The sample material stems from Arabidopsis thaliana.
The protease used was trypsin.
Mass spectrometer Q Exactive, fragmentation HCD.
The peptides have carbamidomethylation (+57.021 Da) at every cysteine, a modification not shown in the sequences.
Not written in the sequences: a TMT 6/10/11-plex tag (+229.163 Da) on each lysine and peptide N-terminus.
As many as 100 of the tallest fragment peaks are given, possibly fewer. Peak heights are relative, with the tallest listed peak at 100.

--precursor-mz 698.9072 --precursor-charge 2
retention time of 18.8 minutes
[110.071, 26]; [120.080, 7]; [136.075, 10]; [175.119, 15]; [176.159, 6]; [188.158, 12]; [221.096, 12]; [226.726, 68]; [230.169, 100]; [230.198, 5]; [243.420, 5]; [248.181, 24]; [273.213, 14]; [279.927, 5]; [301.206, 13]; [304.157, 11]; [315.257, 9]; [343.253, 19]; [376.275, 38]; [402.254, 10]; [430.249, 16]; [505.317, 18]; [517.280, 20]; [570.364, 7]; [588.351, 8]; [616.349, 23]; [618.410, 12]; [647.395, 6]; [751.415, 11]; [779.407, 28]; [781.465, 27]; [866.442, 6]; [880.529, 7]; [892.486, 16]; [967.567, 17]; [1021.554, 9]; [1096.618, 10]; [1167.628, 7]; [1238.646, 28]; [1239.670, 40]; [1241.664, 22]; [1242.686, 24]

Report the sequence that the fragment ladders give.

With m/z 698.9072 and charge 2+, the precursor has a neutral mass of 1395.800 Da.

y ladder, read from the C-terminal end, beginning with water plus a proton (19.018):
y1 376.275: +357.257 = K(+229.16)
y2 505.317: +129.042 = E
y3 618.410: +113.093 = L/I
y4 781.465: +163.055 = Y
y5 880.529: +99.064 = V
y6 967.567: +87.038 = S
y7 1096.618: +129.051 = E
Difference between MH+ and the last y ion: 300.19 = A with the terminal +229.16

The b ions, taken from the N-terminus, build up from a proton (1.007):
b1 301.206: +300.199 = A with the terminal +229.16
b2 430.249: +129.043 = E
b3 517.280: +87.031 = S
b4 616.349: +99.069 = V
b5 779.407: +163.058 = Y
b6 892.486: +113.079 = L/I
(MH+ - H2O) less the final b ion: 486.31 = a gap (could be E + K(+229.16), in either order)

The matched peptide reads AESVYIEK and has a calculated mass of 1395.802 Da. Caveat: nothing in these steps tells L from I.

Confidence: 99%
Fragment ions: 376.275 is y1, 505.317 is y2, 618.410 is y3, 781.465 is y4, 880.529 is y5, 967.567 is y6, 1096.618 is y7, 301.206 is b1, 430.249 is b2, 517.280 is b3, 616.349 is b4, 779.407 is b5, 892.486 is b6, 1021.554 is b7, 273.213 is a1, 402.254 is a2, 588.351 is a4, 751.415 is a5, 136.075 is imm Y, 230.169 is cleaved tag